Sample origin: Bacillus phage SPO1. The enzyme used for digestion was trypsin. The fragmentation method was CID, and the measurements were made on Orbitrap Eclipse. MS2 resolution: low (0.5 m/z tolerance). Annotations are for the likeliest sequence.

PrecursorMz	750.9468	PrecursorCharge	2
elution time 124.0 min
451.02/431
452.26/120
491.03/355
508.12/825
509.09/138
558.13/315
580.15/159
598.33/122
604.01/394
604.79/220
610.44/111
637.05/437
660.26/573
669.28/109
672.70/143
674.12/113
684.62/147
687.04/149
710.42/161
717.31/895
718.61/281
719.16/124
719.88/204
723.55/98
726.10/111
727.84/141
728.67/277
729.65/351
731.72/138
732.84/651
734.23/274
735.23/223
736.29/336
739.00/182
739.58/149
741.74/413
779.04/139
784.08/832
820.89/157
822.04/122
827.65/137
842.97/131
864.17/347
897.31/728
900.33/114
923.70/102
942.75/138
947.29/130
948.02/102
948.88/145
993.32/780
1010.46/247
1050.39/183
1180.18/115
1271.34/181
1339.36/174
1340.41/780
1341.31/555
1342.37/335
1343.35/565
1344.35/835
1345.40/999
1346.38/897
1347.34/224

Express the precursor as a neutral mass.
1499.879 Da, found by subtracting 1.00728 from the m/z and multiplying the difference by 2.

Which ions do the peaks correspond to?
- y1, 451.02
- b2, 491.03
- y2, 508.12
- y2+i, 509.09
- b3, 604.01
- y3, 637.05
- b4, 717.31
- parent-18(2+), 741.74
- y4, 784.08
- b5, 864.17
- y5, 897.31
- b6, 993.32
- y6, 1010.46
- b7, 1050.39

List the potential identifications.
[+304.2071]-GEILFEGK[+304.2071] (99%)

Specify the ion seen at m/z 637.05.
Peak at m/z 637.05, assigned y3: the last 3 residues (EGK), charge 1+.

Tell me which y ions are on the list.
y1, y2, y3, y4, y5 and y6.

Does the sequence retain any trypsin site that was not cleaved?
There are none.

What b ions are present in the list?
b2, b3, b4, b5, b6 and b7.